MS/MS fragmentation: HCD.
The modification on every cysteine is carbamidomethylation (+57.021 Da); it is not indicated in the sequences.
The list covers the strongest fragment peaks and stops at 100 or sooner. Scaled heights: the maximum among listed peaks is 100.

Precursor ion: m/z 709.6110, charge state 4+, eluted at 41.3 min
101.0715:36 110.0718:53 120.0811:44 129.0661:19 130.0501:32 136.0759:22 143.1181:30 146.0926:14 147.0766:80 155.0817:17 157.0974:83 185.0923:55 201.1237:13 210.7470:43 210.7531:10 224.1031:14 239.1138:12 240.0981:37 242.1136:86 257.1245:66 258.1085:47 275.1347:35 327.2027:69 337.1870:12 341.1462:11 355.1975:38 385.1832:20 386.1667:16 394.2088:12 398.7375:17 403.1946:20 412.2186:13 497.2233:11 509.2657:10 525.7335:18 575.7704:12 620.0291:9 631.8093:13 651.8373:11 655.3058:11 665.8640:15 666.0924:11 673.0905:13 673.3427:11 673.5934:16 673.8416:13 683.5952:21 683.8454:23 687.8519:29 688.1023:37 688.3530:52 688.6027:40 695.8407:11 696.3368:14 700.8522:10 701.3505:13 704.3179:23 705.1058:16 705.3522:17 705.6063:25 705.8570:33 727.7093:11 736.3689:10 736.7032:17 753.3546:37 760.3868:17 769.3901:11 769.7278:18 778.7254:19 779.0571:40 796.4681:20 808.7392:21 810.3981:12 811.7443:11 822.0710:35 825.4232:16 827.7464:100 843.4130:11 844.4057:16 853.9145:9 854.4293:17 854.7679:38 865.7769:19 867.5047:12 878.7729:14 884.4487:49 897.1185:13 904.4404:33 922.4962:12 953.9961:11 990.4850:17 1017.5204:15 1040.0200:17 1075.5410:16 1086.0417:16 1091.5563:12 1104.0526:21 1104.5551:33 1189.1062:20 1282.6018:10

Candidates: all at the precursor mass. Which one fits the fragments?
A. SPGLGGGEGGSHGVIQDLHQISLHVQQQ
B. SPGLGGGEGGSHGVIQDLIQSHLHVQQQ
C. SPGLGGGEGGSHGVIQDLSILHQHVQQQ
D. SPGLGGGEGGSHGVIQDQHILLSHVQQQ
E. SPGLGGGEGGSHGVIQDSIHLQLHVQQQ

SPGLGGGEGGSHGVIQDLSILHQHVQQQ, option C.

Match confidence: very strong, 99%
Labelled peaks:
ion	m/z
immonium Q	101.0715
immonium H	110.0718
y1-H2O	129.0661
y1-NH3	130.0501
y1	147.0766
int. PG	155.0817
a2	157.0974
b2	185.0923
int. LS	201.1237
b3-H2O	224.1031
b3	242.1136
y2-H2O	257.1245
y2-NH3	258.1085
y2	275.1347
a4	327.2027
b4-H2O	337.1870
b4	355.1975
y3-H2O	385.1832
y3-NH3	386.1667
b5-H2O	394.2088
y3	403.1946
b5	412.2186
b12++	497.2233
y8++	509.2657
b13++	525.7335
b15++	631.8093
b8	655.3058
y11++	665.8640
y27++++	687.8519
y27++++ isotope	688.1023
y27++++ 2nd isotope	688.3530
y27++++ 3rd isotope	688.6027
b16++	695.8407
b16++ isotope	696.3368
precursor-H2O++++	705.1058
precursor-NH3++++	705.3522
precursor-NH3++++ isotope	705.6063
precursor-NH3++++ 2nd isotope	705.8570
y20+++	727.7093
b17++	753.3546
b24+++	778.7254
b24+++ isotope	779.0571
y23+++	808.7392
b25+++	811.7443
y24+++	827.7464
b19-H2O++	844.4057
b26+++	854.4293
b26+++ isotope	854.7679
y26+++	884.4487
b27+++	897.1185
y7	904.4404
y8	1017.5204